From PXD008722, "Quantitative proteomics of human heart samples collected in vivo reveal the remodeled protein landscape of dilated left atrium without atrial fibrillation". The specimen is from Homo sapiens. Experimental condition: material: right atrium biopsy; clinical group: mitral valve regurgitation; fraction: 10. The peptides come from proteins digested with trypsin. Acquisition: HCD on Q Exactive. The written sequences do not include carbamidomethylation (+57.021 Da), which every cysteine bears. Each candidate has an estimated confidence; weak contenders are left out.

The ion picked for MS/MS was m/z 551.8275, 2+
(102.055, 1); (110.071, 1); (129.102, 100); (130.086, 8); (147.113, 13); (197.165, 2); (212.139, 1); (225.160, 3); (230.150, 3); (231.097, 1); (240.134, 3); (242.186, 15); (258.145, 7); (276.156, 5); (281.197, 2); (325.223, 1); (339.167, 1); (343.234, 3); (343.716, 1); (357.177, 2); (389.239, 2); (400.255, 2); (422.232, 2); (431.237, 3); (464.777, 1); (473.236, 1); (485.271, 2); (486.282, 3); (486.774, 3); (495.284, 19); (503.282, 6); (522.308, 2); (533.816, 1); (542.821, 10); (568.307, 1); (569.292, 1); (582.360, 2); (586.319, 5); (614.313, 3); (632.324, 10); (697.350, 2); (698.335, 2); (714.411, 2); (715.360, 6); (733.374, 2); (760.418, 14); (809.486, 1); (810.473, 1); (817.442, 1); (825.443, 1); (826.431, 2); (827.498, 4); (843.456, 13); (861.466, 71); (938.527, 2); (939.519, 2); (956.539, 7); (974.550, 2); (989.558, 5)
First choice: LKTKENLEK, probability 0.99
Molecular formula: C48H87N13O16
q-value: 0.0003
From protein: Caveolae-associated protein 1 (CAVIN1, Q6NZI2)
Location: 257-265
Protein's organism: Homo sapiens
Peak assignments:
(102.055, 1) (E immonium); (110.071, 1) (?); (129.102, 100) (y1-H2O); (130.086, 8) (y1-NH3); (147.113, 13) (y1); (197.165, 2) (?); (212.139, 1) (KT-H2O internal); (225.160, 3) (b2-NH3); (230.150, 3) (KT internal); (231.097, 1) (?); (240.134, 3) (?); (242.186, 15) (b2); (258.145, 7) (y2-H2O); (276.156, 5) (y2); (281.197, 2) (?); (325.223, 1) (b3-H2O); (339.167, 1) (ENL-H2O internal); (343.234, 3) (b3); (343.716, 1) (?); (357.177, 2) (ENL internal); (389.239, 2) (y3); (400.255, 2) (?); (422.232, 2) (y7-H2O^2); (431.237, 3) (y7^2); (464.777, 1) (?); (473.236, 1) (TKEN internal); (485.271, 2) (y4-H2O); (486.282, 3) (y8-H2O^2); (486.774, 3) (y8-NH3^2); (495.284, 19) (y8^2); (503.282, 6) (y4); (522.308, 2) (?); (533.816, 1) (?); (542.821, 10) (prec-H2O^2); (568.307, 1) (?); (569.292, 1) (?); (582.360, 2) (b5-H2O); (586.319, 5) (?); (614.313, 3) (y5-H2O); (632.324, 10) (y5); (697.350, 2) (?); (698.335, 2) (?); (714.411, 2) (b6); (715.360, 6) (?); (733.374, 2) (?); (760.418, 14) (y6); (809.486, 1) (b7-H2O); (810.473, 1) (b7-NH3); (817.442, 1) (?); (825.443, 1) (?); (826.431, 2) (?); (827.498, 4) (b7); (843.456, 13) (y7-H2O); (861.466, 71) (y7); (938.527, 2) (b8-H2O); (939.519, 2) (b8-NH3); (956.539, 7) (b8); (974.550, 2) (?); (989.558, 5) (y8)